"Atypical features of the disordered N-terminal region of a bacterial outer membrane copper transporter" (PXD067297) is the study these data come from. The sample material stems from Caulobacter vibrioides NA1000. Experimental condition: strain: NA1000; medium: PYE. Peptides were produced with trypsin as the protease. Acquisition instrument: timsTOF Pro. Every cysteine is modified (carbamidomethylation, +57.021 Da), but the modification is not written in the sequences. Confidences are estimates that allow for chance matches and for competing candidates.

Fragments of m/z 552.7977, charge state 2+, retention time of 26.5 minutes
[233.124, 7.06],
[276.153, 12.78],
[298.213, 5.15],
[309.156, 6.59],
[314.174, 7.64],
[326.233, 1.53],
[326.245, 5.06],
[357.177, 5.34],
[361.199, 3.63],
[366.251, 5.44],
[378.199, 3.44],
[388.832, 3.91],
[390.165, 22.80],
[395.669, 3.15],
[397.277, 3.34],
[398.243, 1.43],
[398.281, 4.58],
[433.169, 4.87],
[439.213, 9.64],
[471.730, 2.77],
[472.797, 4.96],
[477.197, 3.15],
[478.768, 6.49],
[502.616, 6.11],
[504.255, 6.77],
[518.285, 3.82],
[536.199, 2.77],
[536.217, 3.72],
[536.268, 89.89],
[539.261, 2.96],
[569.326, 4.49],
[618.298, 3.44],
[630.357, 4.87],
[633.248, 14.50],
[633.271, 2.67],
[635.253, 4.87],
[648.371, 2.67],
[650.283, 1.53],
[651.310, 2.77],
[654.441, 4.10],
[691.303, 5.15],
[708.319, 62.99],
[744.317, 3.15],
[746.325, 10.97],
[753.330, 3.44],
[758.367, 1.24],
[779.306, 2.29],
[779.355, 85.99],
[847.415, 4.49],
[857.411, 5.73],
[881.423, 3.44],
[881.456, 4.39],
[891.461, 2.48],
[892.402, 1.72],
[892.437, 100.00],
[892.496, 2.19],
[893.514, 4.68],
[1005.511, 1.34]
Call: VILAGDPYQ[Deamidated]K
Assignment confidence: fairly high
Also possible: none
Modifications: deamidation on Q9
Formula: C51H81N11O16
Calculated mass: 1103.5863 Da
Bonds covered: 8 of 9
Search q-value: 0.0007
Protein: Ferrochelatase (hemH, B8GW40)
Position in protein: 199-208
Precursor neutral mass: 1103.581 Da
Peak annotations: y2 276.153; y3 439.213; y4 536.268; y5 651.310; y6 708.319; y7 779.355; y8 892.437; y9 1005.511; b3 326.245; b4 397.277; b6 569.326; y6-NH3 691.303; b7-H2O 648.371; ILA internal 298.213; LAGD internal 357.177; PYQ[Deamidated] internal 390.165; GDPY internal 433.169